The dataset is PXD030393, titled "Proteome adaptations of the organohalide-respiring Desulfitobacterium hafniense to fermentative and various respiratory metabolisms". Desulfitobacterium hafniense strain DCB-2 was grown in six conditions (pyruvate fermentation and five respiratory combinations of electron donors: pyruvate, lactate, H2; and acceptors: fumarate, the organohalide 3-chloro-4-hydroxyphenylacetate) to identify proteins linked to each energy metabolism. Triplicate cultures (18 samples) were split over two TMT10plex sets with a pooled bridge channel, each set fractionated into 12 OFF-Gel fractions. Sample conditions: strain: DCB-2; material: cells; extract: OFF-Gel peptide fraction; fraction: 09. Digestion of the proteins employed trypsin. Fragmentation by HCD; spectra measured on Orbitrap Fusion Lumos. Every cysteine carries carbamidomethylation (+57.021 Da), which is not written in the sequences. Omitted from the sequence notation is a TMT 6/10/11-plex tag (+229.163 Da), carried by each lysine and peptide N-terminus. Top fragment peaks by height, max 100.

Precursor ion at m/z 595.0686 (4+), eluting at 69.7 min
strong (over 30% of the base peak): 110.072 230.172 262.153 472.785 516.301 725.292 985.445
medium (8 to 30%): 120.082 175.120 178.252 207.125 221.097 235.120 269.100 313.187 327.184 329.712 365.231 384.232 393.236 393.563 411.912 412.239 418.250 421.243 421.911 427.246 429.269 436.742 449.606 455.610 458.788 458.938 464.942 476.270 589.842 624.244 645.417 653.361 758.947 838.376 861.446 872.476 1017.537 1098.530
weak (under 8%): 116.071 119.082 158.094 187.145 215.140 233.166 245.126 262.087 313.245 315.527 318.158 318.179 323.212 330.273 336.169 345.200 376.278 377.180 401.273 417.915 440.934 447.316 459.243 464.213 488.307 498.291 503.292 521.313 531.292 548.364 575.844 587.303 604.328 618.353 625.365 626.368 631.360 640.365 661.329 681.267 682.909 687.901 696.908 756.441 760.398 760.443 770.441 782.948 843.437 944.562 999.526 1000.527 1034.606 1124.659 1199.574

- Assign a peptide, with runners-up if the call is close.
  DNQKPHTLFITCSDSR - confident, 99%

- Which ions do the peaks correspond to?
  110.072 = immonium H; 120.082 = immonium F; 158.094 = y1-NH3; 175.120 = y1; 187.145 = TL-CO internal; 207.125 = PH-CO internal; 215.140 = TL internal; 230.172 = cleaved tag; 235.120 = PH internal; 245.126 = y2-NH3; 262.087 = TC internal; 262.153 = y2; 318.158 = PHT-H2O internal; 336.169 = PHT internal; 345.200 = b1; 377.180 = y3; 393.563 = b6+++; 427.246 = b7+++; 459.243 = b2; 464.213 = y4; 464.942 = b8+++; 472.785 = b4++; 521.313 = b5++; 587.303 = b3; 589.842 = b6++; 624.244 = y5; 631.360 = b7-H2O++; 640.365 = b7++; 687.901 = b8-H2O++; 696.908 = b8++; 725.292 = y6; 770.441 = b9++; 838.376 = y7; 944.562 = b4; 985.445 = y8; 1098.530 = y9; 1199.574 = y10

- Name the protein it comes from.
  Carbonic anhydrase (Dhaf_2660, B8FW74), residues 30 to 45.

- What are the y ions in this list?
  y1, y2, y3, y4, y5, y6, y7, y8, y9 and y10.

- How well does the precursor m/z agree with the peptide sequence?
  m/z calculated: 595.0638. Resulting error: +8.0 ppm.